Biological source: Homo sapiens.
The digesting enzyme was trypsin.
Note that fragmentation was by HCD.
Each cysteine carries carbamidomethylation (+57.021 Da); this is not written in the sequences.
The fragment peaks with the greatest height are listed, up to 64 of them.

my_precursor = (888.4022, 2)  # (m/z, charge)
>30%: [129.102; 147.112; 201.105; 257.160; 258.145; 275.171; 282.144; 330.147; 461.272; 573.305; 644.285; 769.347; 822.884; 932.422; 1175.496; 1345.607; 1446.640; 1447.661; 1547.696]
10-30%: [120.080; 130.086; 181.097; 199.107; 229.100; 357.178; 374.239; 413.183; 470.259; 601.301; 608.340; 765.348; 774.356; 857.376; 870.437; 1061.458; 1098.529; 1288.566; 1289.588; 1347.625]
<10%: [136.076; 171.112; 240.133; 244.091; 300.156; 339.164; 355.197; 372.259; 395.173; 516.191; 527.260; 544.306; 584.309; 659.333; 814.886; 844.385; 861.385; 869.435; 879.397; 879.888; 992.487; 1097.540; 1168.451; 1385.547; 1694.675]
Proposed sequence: MPTTGIN[+0.9840]EYCFSVQK 0.95
Mods: deamidation on N7
Molecular formula: C77H118N18O26S2
Monoisotopic mass: 1774.7906 Da
Explained intensity: 72%
Cleavages seen: 11 of 14
Protein: Guanine nucleotide-binding protein subunit alpha-15 (GNA15, P30679)
Taxon: Homo sapiens
Neutral mass: 1774.790 Da
Order taken from the database: N7-C10
Ions assigned: immonium F = 120.080, y1-H2O = 129.102, y1-NH3 = 130.086, immonium Y = 136.076, y1 = 147.112, GI internal = 171.112, PT-H2O internal = 181.097, PT internal = 199.107, a2 = 201.105, b2 = 229.100, y2-H2O = 257.160, y2-NH3 = 258.145, y2 = 275.171, PTT-H2O internal = 282.144, PTT internal = 300.156, b3 = 330.147, PTTG internal = 357.178, y3 = 374.239, b4-H2O = 413.183, y4 = 461.272, PTTGI internal = 470.259, a6 = 573.305, b6 = 601.301, y5 = 608.340, y13-H2O^2 = 765.348, y13^2 = 774.356, y14^2 = 822.884, prec-H2O^2 = 879.397, prec-NH3^2 = 879.888, b10 = 1168.451, y9 = 1175.496, y10 = 1288.566, y11 = 1345.607, b12-NH3 = 1385.547, y12 = 1446.640, y13 = 1547.696